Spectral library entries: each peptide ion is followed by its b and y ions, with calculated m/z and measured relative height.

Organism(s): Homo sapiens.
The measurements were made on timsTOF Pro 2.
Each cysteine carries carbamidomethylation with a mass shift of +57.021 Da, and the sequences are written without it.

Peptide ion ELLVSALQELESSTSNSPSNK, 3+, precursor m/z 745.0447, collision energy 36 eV
(356.2180,542) b(3)+
(542.3184,463) b(5)+
(613.3555,999) b(6)+
(646.3155,689) y(6)+
(726.4396,542) b(7)+
(733.3475,756) y(7)+
(834.3952,942) y(8)+
(854.4982,632) b(8)+
(921.4272,626) y(9)+
(1008.4592,564) y(10)+
(1137.5018,903) y(11)+
(1250.5859,457) y(12)+
(1312.6995,158) b(12)+

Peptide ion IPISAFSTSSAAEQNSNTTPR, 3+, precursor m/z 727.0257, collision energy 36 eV
(272.1717,543) y(2)+
(373.2194,774) y(3)+
(459.2254,793) y(8)++
(474.2671,695) y(4)+
(482.2973,377) b(5)+
(523.7467,940) y(9)++
(559.2653,999) y(10)++
(588.3100,553) y(5)+
(594.7838,754) y(11)++
(629.3657,460) b(6)+
(675.3420,568) y(6)+
(716.3978,539) b(7)+
(789.3849,774) y(7)+
(817.4454,470) b(8)+
(904.4775,617) b(9)+
(917.4435,318) y(8)+
(991.5095,411) b(10)+
(1046.4861,470) y(9)+
(1062.5466,313) b(11)+
(1117.5232,157) y(10)+
(1133.5837,460) b(12)+
(1390.6849,397) b(14)+

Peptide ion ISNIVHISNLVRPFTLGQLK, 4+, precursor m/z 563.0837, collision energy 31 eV
(315.1663,476) b(3)+
(527.3188,648) b(5)+
(579.8533,817) y(10)++
(664.3777,456) b(6)+
(736.9328,504) y(13)++
(777.4617,509) b(7)+
(793.4749,999) y(14)++
(862.0043,692) y(15)++
(903.5298,303) y(8)+
(911.5385,423) y(16)++
(978.5367,423) b(9)+

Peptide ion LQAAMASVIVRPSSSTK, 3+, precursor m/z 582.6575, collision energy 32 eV
(242.1499,347) b(2)+
(313.1870,275) b(3)+
(384.2242,183) b(4)+
(422.2245,254) y(4)+
(515.2646,266) b(5)+
(537.3193,414) y(10)++
(580.8353,345) y(11)++
(606.3093,243) y(6)+
(616.3539,603) y(12)++
(681.8741,745) y(13)++
(706.3900,305) b(14)++
(717.3927,493) y(14)++
(752.9113,999) y(15)++
(762.4105,370) y(7)+
(772.4022,157) b(8)+
(816.9406,303) y(16)++
(861.4789,252) y(8)+
(974.5629,123) y(9)+
(1073.6313,229) y(10)+
(1160.6633,208) y(11)+
(1231.7004,185) y(12)+

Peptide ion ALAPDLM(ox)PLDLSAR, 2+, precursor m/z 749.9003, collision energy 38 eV
(246.1561,447) y(2)+
(353.2183,498) b(4)+
(446.2722,335) y(4)+
(561.2991,249) y(5)+
(581.3293,635) b(6)+
(674.3832,476) y(6)+
(728.3647,368) b(7)+
(771.4359,999) y(7)+
(918.4713,299) y(8)+
(938.5016,335) b(9)+
(1166.6125,242) b(11)+
(1243.6351,397) y(11)+

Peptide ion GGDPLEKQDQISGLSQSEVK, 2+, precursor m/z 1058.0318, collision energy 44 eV
(462.2558,580) y(4)+
(569.2566,999) b(6)+
(697.3515,635) b(7)+
(825.4101,329) b(8)+
(847.4520,702) y(8)+
(934.4840,742) y(9)+
(1047.5681,315) y(10)+
(1438.7173,369) b(14)+